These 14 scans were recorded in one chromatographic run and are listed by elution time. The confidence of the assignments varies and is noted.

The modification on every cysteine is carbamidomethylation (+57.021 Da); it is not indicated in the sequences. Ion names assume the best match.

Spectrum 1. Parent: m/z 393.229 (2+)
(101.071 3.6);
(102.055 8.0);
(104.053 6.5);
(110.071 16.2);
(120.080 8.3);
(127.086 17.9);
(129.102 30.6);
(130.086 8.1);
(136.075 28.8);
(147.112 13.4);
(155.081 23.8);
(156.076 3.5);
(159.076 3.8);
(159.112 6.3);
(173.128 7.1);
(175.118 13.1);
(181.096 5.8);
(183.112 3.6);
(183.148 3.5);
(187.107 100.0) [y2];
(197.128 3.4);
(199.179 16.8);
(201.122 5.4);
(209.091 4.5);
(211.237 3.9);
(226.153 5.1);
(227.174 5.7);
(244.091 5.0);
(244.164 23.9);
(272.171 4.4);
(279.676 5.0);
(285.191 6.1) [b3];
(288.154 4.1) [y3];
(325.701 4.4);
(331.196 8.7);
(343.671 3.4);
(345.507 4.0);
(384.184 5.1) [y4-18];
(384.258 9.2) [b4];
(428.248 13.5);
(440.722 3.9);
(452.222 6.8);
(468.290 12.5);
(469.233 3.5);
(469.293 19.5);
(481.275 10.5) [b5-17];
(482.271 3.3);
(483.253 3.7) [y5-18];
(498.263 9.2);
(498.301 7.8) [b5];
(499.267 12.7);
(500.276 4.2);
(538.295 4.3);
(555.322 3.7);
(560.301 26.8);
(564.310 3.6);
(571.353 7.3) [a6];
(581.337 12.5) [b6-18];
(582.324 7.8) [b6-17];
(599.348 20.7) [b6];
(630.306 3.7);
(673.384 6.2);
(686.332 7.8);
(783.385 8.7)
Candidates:
1. KGVVNTPA	0.95
Chemical formula: C34H60N10O11
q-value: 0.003
Protein match: Filamin-A-like (LOC116305872, A0A6P8IWE9)

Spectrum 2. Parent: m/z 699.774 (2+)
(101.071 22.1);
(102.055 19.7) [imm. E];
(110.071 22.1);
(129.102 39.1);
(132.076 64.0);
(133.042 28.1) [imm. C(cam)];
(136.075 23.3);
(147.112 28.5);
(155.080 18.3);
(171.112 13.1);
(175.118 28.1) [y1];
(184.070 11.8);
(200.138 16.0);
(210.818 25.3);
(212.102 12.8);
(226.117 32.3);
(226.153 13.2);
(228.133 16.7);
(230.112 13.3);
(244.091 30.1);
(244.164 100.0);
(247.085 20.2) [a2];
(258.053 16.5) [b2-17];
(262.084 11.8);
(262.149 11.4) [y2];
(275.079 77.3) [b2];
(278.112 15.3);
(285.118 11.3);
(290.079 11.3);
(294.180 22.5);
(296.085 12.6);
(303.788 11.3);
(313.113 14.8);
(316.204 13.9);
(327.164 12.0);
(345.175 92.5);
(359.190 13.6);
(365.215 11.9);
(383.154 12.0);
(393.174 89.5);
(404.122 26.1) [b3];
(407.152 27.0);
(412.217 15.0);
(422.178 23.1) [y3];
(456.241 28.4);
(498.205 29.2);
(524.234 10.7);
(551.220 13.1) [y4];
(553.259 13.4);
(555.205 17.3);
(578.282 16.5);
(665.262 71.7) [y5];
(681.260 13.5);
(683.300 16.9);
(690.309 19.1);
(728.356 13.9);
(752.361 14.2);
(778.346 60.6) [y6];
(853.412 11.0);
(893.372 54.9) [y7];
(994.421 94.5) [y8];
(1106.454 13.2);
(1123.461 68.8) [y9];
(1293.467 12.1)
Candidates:
1. NCETDINECSR as its M+1 isotope	0.99
Chemical formula: C51H84N18O24S2
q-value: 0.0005
Protein match: Neurogenic locus notch homolog protein 1-like isoform X1 (LOC116290411, A0A6P8HKS6)

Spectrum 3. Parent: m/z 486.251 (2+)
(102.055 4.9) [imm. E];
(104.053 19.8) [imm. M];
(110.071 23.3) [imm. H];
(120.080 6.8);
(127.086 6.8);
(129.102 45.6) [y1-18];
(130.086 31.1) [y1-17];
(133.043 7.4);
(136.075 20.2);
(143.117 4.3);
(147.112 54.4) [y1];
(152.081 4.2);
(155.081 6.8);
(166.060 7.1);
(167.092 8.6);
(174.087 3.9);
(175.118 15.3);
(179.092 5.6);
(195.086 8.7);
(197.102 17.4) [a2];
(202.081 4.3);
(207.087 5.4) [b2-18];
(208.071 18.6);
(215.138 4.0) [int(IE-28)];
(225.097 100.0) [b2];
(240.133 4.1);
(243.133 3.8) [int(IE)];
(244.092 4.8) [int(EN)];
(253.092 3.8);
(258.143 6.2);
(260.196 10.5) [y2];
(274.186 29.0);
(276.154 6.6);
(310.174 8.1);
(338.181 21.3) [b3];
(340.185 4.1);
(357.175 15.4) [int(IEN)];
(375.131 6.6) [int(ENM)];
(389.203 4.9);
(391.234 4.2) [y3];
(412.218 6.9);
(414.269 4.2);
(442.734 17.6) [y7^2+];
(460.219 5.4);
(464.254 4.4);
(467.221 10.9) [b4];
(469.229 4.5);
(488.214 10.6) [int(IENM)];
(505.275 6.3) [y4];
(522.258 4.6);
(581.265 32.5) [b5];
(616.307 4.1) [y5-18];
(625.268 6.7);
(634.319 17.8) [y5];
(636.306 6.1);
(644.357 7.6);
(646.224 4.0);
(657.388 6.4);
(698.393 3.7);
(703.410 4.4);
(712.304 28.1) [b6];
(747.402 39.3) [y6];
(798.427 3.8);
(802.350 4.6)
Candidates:
1. SHIENMIK	0.99
Chemical formula: C41H70N12O13S
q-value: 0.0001
Protein match: Large ribosomal subunit protein uL6 (LOC116300284, A0A6P8IC26)

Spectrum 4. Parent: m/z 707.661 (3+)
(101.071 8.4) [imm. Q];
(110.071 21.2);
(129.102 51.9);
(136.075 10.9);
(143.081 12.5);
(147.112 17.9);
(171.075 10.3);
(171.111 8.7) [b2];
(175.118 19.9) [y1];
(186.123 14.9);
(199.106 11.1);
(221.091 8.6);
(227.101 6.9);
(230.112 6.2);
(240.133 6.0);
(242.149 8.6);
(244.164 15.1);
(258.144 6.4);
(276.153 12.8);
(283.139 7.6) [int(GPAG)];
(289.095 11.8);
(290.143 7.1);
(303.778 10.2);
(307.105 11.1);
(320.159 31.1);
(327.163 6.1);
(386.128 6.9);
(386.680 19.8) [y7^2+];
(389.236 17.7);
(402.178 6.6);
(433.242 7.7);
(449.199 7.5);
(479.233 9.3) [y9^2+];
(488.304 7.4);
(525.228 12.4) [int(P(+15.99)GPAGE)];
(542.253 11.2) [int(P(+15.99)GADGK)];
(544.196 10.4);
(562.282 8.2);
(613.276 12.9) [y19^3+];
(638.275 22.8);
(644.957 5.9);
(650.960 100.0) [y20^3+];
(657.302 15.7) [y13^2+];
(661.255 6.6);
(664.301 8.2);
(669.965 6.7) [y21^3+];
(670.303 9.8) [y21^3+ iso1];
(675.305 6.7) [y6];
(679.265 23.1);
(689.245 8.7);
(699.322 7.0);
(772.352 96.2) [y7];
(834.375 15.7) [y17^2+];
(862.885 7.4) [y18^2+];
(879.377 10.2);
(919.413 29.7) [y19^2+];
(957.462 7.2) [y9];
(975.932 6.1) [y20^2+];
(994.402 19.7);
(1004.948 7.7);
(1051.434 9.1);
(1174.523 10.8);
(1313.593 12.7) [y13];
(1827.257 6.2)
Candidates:
1. LGP(+15.99)P(+15.99)GPAGEP(+15.99)GADGKPGEQGER	0.40

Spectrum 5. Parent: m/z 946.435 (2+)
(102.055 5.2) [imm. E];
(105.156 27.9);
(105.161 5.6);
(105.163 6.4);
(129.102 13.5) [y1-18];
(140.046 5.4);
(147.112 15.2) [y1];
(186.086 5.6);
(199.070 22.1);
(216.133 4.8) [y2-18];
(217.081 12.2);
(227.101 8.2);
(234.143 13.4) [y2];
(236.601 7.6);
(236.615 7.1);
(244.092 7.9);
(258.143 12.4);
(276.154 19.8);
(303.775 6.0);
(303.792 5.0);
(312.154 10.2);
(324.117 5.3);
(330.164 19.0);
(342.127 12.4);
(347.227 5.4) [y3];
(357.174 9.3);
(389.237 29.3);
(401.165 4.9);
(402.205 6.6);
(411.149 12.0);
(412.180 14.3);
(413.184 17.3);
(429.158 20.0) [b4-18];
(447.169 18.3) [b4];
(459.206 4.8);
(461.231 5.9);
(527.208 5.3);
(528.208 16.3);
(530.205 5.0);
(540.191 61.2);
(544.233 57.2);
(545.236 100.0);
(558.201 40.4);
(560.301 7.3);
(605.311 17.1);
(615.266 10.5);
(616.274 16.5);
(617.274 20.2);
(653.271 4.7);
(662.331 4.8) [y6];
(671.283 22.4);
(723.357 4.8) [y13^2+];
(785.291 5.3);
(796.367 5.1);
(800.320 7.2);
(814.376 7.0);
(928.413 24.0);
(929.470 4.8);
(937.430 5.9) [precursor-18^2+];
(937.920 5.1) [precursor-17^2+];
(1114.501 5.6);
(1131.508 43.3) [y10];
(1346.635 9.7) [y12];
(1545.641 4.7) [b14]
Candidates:
1. STEEVSKPEQDAEDISK	0.85
Chemical formula: C77H126N20O35
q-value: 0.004
Protein match: STE20-like serine/threonine-protein kinase isoform X1 (LOC116304580, A0A6P8IVR7)

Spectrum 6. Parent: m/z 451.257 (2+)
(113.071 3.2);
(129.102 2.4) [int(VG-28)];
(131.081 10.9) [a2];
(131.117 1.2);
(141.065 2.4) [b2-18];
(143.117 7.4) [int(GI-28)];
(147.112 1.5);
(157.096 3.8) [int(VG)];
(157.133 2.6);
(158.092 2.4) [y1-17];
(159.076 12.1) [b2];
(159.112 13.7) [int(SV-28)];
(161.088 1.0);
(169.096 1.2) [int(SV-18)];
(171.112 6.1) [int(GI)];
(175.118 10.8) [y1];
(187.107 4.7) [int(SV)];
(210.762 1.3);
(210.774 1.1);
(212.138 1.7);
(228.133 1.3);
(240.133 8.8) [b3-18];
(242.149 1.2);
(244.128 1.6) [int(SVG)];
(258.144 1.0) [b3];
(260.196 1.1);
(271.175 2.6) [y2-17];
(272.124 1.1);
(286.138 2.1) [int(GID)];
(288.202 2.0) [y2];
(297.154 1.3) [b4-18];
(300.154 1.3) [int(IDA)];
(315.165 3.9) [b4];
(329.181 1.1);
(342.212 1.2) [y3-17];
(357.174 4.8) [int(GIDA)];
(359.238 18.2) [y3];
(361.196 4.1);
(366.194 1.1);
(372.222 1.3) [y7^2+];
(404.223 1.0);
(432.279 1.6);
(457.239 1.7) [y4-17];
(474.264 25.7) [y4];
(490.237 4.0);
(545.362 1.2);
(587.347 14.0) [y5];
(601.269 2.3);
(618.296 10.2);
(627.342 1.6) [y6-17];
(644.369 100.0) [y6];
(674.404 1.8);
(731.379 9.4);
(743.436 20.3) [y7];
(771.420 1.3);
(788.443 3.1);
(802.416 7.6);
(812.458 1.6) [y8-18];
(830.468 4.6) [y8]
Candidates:
1. ASVGIDAIR	0.99
Chemical formula: C38H68N12O13
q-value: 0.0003
Protein match: Uncharacterized protein LOC116305227 (LOC116305227, A0A6P8IVF0)

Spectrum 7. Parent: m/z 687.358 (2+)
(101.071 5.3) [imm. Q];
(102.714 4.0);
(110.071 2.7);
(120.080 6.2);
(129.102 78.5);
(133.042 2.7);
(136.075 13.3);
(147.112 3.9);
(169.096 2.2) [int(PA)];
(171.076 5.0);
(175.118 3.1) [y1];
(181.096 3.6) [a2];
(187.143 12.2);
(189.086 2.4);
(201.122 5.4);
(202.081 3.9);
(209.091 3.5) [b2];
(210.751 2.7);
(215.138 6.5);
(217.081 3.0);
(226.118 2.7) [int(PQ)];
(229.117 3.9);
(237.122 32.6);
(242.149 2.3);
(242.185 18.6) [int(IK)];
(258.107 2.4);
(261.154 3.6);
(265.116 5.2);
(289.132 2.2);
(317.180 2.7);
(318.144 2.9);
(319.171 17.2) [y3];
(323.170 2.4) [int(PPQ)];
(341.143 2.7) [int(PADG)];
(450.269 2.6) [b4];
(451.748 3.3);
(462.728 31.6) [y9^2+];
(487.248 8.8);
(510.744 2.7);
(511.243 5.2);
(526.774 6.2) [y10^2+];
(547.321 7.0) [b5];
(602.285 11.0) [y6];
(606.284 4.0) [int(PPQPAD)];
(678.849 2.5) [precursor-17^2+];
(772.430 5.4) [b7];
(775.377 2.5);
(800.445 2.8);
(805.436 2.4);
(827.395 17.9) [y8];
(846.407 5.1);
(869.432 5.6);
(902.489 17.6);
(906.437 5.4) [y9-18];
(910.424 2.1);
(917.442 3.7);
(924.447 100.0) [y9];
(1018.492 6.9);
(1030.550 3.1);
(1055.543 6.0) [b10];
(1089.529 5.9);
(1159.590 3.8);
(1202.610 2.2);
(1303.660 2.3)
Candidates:
1. Q(-17.03)PIKPPQPADGSR	0.60

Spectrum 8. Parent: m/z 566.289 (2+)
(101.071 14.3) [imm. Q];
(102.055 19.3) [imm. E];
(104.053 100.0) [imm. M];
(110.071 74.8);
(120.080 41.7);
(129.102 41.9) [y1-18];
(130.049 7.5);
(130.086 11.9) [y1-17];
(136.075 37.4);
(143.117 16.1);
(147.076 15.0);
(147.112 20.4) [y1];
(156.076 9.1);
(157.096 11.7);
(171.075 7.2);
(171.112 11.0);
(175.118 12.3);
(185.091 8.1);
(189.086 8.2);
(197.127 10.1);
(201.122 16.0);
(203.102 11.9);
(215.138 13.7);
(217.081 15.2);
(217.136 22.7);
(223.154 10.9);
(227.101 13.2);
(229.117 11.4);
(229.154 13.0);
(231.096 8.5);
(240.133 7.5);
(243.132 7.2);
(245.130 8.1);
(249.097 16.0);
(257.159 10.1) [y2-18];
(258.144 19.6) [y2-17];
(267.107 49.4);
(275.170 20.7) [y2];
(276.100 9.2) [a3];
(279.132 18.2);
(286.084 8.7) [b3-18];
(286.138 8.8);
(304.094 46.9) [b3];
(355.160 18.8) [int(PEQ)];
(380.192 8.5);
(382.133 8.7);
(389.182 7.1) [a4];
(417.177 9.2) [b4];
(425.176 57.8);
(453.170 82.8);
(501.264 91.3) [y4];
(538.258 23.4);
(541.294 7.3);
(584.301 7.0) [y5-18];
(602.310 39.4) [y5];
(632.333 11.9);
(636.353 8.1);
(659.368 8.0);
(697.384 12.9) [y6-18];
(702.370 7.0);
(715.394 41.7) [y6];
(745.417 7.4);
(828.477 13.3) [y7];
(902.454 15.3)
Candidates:
1. GDMLLTPEQK	0.50
2. GDMILTPEQK	0.50
These differ only by I and L, which have the same mass.

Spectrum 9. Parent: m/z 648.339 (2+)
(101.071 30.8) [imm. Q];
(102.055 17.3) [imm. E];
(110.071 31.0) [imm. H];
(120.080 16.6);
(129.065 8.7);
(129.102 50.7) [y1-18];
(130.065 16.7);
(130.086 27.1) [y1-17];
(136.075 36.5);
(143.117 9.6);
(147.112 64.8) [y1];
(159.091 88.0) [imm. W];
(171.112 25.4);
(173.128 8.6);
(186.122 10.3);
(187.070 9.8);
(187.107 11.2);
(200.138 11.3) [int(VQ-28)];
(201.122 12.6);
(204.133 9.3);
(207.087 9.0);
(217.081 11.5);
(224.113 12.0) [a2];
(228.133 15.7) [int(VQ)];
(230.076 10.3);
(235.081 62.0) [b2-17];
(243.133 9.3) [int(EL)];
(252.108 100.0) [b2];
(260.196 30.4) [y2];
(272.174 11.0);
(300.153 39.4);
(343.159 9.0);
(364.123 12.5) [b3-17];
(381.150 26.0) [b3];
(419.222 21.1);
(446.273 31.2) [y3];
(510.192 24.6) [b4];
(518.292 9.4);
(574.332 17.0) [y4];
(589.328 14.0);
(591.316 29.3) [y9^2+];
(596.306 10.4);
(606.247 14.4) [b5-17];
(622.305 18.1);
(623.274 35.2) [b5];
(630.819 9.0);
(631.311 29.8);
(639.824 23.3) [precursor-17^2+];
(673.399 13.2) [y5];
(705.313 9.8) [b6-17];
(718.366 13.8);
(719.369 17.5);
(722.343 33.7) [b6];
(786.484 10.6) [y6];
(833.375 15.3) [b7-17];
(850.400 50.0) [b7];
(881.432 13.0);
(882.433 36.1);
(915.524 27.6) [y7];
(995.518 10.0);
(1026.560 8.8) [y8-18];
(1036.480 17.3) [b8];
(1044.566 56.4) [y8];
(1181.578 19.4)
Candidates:
1. NHEELVQWIK	0.99
Chemical formula: C59H90N16O17
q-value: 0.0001
Protein match: Reticulocalbin-3 (LOC116296008, A0A6P8HWS6)

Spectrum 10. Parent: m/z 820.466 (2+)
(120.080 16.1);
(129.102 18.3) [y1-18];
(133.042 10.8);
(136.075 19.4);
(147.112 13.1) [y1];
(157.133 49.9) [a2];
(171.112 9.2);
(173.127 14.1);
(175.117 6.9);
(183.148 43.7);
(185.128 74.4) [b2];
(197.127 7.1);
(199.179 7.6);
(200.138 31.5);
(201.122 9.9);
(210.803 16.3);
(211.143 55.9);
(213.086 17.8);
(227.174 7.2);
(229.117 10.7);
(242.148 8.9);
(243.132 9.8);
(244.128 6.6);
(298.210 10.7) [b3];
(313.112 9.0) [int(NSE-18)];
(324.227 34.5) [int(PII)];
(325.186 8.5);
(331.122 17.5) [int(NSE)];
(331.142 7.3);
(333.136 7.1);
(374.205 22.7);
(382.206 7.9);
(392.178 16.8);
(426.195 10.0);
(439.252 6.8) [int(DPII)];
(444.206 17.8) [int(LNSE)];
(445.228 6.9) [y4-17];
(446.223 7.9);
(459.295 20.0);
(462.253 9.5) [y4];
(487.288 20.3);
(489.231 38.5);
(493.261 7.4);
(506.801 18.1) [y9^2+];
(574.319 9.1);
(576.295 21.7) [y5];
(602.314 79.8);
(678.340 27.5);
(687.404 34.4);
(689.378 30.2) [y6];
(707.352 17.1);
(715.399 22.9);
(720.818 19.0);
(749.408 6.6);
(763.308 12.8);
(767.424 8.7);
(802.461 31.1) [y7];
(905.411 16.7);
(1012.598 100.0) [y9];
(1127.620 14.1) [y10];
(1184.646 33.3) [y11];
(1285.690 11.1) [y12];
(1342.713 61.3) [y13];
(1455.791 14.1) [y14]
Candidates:
1. AIIGTGDPIILNSEVK	0.99
Chemical formula: C73H126N18O24
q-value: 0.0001
Protein match: Fumarylacetoacetate hydrolase domain-containing protein 2-like (LOC116302201, A0A6P8IKK9)

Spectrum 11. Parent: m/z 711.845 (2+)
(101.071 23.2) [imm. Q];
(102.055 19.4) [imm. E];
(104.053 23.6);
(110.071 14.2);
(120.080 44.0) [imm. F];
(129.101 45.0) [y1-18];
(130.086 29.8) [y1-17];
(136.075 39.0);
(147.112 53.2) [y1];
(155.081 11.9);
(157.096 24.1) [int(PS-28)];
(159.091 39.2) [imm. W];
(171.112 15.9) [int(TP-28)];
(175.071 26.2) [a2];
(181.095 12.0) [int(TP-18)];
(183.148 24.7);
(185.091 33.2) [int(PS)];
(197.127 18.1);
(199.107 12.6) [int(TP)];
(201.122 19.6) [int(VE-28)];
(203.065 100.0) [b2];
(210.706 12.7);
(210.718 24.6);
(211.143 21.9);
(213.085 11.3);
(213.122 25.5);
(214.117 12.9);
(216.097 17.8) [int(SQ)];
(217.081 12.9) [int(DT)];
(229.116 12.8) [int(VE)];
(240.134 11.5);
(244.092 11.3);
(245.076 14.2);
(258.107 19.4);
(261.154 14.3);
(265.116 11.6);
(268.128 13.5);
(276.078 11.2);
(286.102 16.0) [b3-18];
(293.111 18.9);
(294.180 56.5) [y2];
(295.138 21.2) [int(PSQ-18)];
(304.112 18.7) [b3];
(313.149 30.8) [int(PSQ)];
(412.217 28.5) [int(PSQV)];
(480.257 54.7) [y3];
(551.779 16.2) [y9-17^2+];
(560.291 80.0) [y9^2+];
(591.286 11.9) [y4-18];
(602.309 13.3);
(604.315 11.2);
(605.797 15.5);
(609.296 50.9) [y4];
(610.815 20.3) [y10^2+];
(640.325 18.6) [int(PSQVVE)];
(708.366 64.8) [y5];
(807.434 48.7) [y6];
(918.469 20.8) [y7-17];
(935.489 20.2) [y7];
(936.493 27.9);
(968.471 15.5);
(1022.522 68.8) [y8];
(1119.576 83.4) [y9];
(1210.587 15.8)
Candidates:
1. SDTPSQVVEWFK	0.99
Chemical formula: C65H95N15O21
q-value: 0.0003
Protein match: Titin-like isoform X3 (LOC116288075, A0A6P8HDK5)

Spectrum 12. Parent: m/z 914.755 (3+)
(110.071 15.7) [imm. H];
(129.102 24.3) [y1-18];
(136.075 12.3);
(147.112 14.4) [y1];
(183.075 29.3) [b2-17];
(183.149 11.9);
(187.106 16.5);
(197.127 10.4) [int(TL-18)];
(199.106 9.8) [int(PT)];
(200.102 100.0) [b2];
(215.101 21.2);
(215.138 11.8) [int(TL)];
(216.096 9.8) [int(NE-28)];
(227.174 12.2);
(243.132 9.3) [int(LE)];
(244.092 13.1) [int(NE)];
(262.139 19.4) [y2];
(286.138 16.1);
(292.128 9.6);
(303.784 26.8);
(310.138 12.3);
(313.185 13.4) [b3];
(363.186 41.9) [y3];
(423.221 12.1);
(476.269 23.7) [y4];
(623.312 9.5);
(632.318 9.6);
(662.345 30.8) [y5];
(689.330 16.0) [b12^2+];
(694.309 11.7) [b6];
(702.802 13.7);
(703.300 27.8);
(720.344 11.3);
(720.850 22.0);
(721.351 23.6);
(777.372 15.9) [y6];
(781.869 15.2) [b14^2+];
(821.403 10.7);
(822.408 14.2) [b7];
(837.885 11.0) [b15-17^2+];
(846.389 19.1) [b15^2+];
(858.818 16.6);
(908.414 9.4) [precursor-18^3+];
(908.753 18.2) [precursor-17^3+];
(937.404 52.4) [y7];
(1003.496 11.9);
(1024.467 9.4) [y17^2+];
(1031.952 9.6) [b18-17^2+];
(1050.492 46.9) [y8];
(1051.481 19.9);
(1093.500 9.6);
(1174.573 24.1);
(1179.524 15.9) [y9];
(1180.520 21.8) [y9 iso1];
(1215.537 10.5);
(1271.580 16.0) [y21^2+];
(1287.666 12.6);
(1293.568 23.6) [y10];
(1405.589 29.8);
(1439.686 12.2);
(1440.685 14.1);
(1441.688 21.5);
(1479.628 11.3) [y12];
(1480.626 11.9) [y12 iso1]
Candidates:
1. AQLEDHKPTLEDANELCDWLTDK as its M+1 isotope	0.99
Chemical formula: C117H181N31O43S
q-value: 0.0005
Protein match: Nesprin-1-like (LOC116308019, A0A6P8J3K3)

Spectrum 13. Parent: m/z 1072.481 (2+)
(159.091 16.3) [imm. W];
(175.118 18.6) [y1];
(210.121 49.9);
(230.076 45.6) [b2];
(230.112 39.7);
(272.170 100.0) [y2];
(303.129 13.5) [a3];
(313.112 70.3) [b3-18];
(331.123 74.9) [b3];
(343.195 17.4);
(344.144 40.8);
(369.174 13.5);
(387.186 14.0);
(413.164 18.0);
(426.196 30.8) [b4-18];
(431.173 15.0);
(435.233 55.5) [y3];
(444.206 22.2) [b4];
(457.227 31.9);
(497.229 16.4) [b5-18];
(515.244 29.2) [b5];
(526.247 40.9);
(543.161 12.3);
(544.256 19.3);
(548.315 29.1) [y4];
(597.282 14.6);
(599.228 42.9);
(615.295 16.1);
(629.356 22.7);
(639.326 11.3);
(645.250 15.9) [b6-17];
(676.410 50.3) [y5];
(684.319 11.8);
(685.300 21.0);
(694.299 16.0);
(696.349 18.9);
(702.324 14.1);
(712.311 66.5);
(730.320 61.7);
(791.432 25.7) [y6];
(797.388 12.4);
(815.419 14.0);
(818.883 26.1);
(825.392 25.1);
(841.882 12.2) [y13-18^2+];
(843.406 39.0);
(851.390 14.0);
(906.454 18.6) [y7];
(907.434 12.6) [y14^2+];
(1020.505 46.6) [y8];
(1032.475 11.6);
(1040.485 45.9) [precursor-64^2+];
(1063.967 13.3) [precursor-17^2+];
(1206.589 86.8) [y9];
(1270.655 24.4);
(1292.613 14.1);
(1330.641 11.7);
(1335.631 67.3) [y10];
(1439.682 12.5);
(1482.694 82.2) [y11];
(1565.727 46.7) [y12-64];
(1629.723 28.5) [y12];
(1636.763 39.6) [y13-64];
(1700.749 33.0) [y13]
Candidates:
1. DNTLAM(+15.99)FEWNDDKLYPR	0.90
Chemical formula: C95H138N24O31S
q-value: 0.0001
Protein match: Acidic mammalian chitinase-like (LOC116307680, A0A6P8J1N3)

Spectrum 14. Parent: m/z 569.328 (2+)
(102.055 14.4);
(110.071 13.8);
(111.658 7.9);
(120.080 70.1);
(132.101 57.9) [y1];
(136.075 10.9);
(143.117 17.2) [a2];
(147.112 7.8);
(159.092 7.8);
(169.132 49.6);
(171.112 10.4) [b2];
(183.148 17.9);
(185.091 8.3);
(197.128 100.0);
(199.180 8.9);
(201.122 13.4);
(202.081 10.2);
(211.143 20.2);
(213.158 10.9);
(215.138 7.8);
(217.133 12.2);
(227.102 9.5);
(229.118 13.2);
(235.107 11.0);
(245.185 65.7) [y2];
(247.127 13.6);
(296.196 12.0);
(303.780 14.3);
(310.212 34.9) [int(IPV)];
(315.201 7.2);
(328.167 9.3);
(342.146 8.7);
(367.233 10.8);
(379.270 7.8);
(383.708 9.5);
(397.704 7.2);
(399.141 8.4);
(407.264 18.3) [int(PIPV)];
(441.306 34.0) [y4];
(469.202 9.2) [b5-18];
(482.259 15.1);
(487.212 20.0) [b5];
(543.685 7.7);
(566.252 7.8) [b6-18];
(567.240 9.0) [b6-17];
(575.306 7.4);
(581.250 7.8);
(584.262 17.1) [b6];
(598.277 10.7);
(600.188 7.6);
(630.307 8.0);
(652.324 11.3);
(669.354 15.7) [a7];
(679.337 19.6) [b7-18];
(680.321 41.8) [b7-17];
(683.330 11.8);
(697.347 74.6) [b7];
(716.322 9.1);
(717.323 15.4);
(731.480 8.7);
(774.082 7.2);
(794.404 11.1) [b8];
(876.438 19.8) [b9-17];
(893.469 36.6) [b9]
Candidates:
1. VADNSPIPVIL	0.99
Chemical formula: C52H88N12O16
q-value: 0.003
Protein match: 4-hydroxy-2-oxoglutarate aldolase, mitochondrial (LOC116307006, A0A6P8J0M2)

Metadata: Sampled organism(s): Actinia fragacea. The sample: extract: SDT buffer protein extract, trypsin digest. The protease here was trypsin. MS instrument: Q Exactive HF | fragmentation: HCD.